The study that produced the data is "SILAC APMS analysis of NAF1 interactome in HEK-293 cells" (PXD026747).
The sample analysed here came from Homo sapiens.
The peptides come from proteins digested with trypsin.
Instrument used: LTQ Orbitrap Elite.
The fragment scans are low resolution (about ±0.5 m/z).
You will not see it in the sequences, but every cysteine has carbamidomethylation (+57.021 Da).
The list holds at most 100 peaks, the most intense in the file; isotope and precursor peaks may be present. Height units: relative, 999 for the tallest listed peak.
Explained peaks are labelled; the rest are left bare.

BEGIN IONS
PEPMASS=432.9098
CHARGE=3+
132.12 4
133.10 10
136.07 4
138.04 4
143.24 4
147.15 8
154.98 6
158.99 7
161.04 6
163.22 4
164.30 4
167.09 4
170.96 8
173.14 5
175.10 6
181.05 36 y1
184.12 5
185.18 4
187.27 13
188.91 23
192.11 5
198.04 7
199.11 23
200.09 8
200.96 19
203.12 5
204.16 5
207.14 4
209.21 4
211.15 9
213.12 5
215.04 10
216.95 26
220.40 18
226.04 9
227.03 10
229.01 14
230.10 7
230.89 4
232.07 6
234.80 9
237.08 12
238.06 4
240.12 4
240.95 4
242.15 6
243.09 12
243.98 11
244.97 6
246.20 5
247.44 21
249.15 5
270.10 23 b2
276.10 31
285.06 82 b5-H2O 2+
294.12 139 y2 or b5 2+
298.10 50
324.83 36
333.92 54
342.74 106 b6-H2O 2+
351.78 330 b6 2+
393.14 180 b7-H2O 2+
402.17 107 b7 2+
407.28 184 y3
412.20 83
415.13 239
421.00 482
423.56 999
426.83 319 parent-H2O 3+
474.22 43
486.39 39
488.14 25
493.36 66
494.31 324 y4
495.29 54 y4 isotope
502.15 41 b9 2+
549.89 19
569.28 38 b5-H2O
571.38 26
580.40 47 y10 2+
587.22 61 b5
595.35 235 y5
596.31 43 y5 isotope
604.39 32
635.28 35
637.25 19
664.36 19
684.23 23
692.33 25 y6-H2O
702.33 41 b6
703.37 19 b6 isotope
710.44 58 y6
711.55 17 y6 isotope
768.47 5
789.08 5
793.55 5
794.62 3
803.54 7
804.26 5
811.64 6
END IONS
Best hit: HK(+4)SETDTSLIR(+6) (prob. 0.99)
PTMs: a SILAC label on K2 and a heavy SILAC label on R11 | Precursor mass error: -0.2 ppm | Bond coverage: 8 of 10 | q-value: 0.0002 | Source protein: T-complex protein 1 subunit zeta (CCT6A, P40227) | Protein's organism: Homo sapiens | Neutral mass: 1295.708 Da | Order taken from the database: S3-T5